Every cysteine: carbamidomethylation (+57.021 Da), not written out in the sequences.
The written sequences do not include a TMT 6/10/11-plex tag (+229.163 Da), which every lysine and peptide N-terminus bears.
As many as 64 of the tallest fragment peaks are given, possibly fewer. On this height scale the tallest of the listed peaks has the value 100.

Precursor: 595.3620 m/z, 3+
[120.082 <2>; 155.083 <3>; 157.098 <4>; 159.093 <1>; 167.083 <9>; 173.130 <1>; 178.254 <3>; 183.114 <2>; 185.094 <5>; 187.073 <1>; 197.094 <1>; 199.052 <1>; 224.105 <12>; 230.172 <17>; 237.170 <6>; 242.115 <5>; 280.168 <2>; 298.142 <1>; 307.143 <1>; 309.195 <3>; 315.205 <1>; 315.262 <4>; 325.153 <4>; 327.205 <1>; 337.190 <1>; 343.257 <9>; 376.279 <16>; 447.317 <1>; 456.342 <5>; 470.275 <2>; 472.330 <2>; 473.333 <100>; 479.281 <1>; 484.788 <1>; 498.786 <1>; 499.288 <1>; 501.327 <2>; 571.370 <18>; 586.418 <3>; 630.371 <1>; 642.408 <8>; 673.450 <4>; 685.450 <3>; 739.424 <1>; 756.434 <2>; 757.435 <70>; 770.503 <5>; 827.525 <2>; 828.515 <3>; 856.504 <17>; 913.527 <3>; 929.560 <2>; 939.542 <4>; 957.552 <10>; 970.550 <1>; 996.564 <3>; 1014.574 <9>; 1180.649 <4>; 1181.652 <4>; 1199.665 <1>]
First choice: ILDADVTGPSIPK (0.99)
Modified residues: only the fixed ones
Chemical formula: C75[13C]8H140N16[15N]2O24
Precursor error: +8.1 ppm
Explained intensity: 88%
Bonds covered: 12 of 12
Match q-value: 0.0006
Residues whose order the peaks leave open: none
Peaks accounted for: 376.279 y1, 473.333 y2, 237.170 y2++, 586.418 y3, 673.450 y4, 770.503 y5, 827.525 y6, 343.257 b1, 456.342 b2, 571.370 b3, 642.408 b4, 757.435 b5, 856.504 b6, 957.552 b7, 1014.574 b8, 739.424 b5-H2O, 939.542 b7-H2O, 996.564 b8-H2O, 1180.649 b10-H2O, 315.262 a1, 828.515 a6, 929.560 a7, 155.083 int(GP), 157.098 int(PS-CO), 167.083 int(PS-H2O), 185.094 int(PS), 187.073 int(DA), 224.105 int(GPS-H2O), 242.115 int(GPS), 230.172 tag ion, 1181.652 b10-H2O isotope

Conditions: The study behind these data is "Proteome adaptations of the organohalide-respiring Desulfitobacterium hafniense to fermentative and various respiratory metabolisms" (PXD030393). Material from Desulfitobacterium hafniense DCB-2 was analysed. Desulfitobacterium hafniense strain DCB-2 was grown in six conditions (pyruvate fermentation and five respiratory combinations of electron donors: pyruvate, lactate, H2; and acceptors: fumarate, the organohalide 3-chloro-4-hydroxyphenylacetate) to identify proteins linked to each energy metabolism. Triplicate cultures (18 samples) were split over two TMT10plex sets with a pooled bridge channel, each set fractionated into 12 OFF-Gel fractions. Sample details: strain: DCB-2; material: cells; extract: OFF-Gel peptide fraction; fraction: 01. Cleaved with trypsin. How were the spectra acquired? On Orbitrap Fusion Lumos, using HCD.